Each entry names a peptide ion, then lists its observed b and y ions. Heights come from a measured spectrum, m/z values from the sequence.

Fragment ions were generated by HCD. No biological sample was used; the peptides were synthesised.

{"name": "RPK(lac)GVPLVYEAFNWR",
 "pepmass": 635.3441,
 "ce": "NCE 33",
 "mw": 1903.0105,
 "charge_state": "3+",
 "msms": {"175.119": [100, "y1"], "610.367": [58, "b5"], "820.504": [42, "b7"], "693.347": [38, "y5"], "622.310": [27, "y4"], "985.453": [25, "y7"], "919.572": [24, "b8"], "822.389": [21, "y6"], "354.214": [13, "b6++"], "361.198": [12, "y2"], "475.241": [12, "y3"], "511.299": [7, "b4"], "1084.521": [6, "y8"], "305.687": [5, "b5++"], "460.290": [4, "b8++"]}}

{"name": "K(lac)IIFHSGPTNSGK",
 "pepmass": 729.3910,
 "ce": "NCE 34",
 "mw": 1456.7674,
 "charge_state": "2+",
 "msms": {"747.363": [100, "y8"], "1031.490": [95, "y10"], "314.207": [91, "b2"], "1144.575": [76, "y11"], "884.422": [67, "y9"], "427.292": [51, "b3"], "660.331": [44, "y7"], "291.166": [37, "y3"], "147.113": [31, "y1"], "204.134": [23, "y2"], "442.715": [22, "y9++"], "572.791": [21, "y11++"], "603.310": [19, "y6"], "855.472": [15, "b7"], "574.360": [14, "b4"], "1257.659": [11, "y12"]}}

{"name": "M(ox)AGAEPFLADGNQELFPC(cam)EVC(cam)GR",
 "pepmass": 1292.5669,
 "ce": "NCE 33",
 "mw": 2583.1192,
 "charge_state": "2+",
 "msms": {"1019.450": [100, "b10"], "1680.710": [56, "y14"], "175.119": [5, "y1"]}}

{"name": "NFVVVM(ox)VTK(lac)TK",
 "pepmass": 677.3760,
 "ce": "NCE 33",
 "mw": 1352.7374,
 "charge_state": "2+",
 "msms": {"361.187": [100, "b3"], "262.119": [82, "b2"], "993.565": [67, "y8"], "894.496": [53, "y7"], "1092.633": [37, "y9"], "795.428": [36, "y6"], "549.324": [35, "y4"], "648.393": [25, "y5"], "448.277": [22, "y3"], "460.255": [12, "b4"], "248.160": [11, "y2"], "447.752": [7, "y7++"], "147.113": [6, "y1"], "559.324": [2, "b5"], "398.218": [2, "y6++"], "620.354": [2, "y10++"], "706.359": [1, "b6"], "805.428": [1, "b7"]}}